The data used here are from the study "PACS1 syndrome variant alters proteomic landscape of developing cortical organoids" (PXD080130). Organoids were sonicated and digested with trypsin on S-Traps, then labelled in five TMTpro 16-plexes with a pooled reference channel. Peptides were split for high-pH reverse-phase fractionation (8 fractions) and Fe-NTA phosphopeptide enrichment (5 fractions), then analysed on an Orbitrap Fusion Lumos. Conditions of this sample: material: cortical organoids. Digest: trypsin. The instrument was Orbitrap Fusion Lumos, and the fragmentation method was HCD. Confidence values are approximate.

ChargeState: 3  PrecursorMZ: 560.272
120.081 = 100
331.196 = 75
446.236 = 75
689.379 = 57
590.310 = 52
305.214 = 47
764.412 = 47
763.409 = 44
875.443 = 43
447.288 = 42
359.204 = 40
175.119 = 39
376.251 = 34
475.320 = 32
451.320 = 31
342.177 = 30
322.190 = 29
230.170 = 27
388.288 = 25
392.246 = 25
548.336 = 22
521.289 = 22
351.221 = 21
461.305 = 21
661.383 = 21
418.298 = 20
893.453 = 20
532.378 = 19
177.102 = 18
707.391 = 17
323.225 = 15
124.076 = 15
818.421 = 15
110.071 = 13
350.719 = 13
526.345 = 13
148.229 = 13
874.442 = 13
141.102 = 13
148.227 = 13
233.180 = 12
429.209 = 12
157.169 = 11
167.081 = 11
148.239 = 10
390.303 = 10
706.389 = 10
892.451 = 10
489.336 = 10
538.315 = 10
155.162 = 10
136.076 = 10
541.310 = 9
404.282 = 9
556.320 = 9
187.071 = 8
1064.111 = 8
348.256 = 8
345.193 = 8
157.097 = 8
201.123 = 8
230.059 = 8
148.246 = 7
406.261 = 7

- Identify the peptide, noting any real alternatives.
  (+304.21)-SES(+79.97)VEGFLSPSR, probability 99%

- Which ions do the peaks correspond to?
  immonium F = 120.081 | y1 = 175.119 | int(EG) = 187.071 | int(LS) = 201.123 | tag ion = 305.214 | y3-NH3 = 342.177 | y3 = 359.204 | b1 = 392.246 | y4-NH3 = 429.209 | y4 = 446.236 | b2 = 521.289 | y5-H2O = 541.310 | b3-H3PO4 = 590.310 | b4-H3PO4 = 689.379 | y6 = 706.389 | y7 = 763.409 | b5-H3PO4 = 818.421 | y8-H2O = 874.442 | b6-H3PO4 = 875.443 | y8 = 892.451

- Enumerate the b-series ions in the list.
  b1 and b2.

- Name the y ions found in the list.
  y1, y3, y4, y6, y7 and y8.

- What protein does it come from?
  Calmodulin-regulated spectrin-associated protein 2 (CAMSAP2, Q08AD1), residues 1311 to 1322.